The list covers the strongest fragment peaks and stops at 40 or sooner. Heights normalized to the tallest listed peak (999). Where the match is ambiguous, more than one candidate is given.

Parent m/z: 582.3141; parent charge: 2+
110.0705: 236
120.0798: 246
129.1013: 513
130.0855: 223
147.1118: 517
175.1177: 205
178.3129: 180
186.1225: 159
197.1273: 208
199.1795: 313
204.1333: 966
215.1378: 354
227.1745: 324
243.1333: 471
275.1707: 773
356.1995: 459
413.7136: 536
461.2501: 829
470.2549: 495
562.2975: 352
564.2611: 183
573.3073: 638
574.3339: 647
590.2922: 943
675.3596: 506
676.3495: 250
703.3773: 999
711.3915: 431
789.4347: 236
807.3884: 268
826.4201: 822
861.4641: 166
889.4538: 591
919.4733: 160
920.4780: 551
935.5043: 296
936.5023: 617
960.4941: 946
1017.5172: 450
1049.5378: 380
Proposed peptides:
* (-18.01)-ELIDHLWAGK	70%
Measured neutral mass: 1162.614 Da
Fragment annotation:
m/z 147.11: y(1)
m/z 204.13: y(2)
m/z 275.17: y(3)
m/z 461.25: y(4)
m/z 574.33: y(5)
m/z 711.39: y(6)
m/z 356.20: y(6)²⁺
m/z 826.42: y(7)
m/z 413.71: y(7)²⁺
m/z 470.25: y(8)²⁺
m/z 590.29: b(5)
m/z 703.38: b(6)
m/z 889.45: b(7)
m/z 960.49: b(8)
m/z 1017.52: b(9)
m/z 129.10: y(1)-H2O
m/z 130.09: y(1)-NH3
m/z 186.12: y(2)-H2O
m/z 197.13: a(2)
m/z 562.30: a(5)
m/z 861.46: a(7)
m/z 573.31: p-H2O²⁺
m/z 199.18: int(LI-CO)
m/z 227.17: int(LI)
m/z 110.07: imm(H)

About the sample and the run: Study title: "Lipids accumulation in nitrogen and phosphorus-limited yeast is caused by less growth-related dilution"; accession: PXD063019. The study's record names Yarrowia lipolytica and Rhodotorula toruloides. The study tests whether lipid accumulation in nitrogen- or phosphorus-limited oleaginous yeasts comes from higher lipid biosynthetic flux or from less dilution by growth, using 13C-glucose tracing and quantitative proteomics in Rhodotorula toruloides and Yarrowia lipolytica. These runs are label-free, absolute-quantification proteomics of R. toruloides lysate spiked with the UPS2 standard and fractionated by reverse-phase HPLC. Experimental condition: strain: IFO0880; material: cells; method: label-free data-dependent acquisition, Orbitrap Fusion Lumos. Protease: trypsin. Frag. method: HCD.